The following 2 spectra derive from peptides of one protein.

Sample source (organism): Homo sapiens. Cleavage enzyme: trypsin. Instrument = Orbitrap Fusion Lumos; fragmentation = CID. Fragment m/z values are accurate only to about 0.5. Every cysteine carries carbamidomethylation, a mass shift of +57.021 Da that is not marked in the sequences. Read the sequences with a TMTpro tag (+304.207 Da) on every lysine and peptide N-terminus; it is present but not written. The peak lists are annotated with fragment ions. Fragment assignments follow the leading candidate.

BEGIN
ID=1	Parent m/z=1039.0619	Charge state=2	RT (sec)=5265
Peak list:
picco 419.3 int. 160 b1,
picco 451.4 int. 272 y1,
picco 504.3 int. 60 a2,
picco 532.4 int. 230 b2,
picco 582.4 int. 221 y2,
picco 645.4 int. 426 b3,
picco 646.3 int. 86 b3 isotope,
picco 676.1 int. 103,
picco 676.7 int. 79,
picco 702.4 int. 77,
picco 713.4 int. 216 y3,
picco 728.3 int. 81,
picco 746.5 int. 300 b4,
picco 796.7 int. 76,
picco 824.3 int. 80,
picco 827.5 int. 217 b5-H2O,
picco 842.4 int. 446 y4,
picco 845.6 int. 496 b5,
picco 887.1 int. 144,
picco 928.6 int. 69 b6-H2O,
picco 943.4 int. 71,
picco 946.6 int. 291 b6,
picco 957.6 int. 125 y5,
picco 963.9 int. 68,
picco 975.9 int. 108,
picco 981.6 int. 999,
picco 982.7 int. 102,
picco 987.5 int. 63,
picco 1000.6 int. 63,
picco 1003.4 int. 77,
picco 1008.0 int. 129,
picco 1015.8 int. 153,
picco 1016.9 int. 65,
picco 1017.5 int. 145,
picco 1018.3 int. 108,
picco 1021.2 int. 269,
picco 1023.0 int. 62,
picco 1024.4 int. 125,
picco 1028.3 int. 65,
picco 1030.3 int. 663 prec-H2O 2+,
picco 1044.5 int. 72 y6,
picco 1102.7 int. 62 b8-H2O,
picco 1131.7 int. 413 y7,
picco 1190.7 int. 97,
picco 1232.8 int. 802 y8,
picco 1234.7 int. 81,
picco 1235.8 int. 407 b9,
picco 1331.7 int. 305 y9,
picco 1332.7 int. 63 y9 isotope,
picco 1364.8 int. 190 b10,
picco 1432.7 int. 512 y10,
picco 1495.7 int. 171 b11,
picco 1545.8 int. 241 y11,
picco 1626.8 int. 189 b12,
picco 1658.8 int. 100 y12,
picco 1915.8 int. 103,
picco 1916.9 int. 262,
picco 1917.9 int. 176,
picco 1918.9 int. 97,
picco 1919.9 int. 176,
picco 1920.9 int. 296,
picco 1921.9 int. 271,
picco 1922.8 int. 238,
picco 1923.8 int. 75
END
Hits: {"NLLTVTSSDEMMK": 0.99}

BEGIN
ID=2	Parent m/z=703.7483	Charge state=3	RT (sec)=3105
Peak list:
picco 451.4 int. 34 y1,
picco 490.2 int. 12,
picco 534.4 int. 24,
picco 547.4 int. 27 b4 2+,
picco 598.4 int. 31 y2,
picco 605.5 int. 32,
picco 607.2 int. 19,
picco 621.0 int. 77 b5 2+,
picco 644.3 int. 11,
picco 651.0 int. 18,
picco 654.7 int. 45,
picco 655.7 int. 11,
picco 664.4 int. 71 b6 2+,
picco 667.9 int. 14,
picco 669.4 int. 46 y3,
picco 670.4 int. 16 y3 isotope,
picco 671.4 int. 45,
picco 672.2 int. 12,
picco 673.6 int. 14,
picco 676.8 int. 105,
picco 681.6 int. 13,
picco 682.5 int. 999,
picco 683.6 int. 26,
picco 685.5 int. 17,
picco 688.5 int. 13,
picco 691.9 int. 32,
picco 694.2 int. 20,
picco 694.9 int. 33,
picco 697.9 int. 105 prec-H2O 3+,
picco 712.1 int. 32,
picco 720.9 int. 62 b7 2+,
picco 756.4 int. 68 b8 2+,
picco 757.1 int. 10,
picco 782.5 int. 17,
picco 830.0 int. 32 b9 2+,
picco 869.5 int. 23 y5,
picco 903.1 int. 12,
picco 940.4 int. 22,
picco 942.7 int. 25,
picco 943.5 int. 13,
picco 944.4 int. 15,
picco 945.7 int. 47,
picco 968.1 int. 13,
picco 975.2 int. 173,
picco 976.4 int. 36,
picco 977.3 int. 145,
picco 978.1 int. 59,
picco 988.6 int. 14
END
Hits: {"KQNNFSLAM[Oxidation]K": 0.99}

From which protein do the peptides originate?
DNA-dependent protein kinase catalytic subunit (PRKDC, P78527).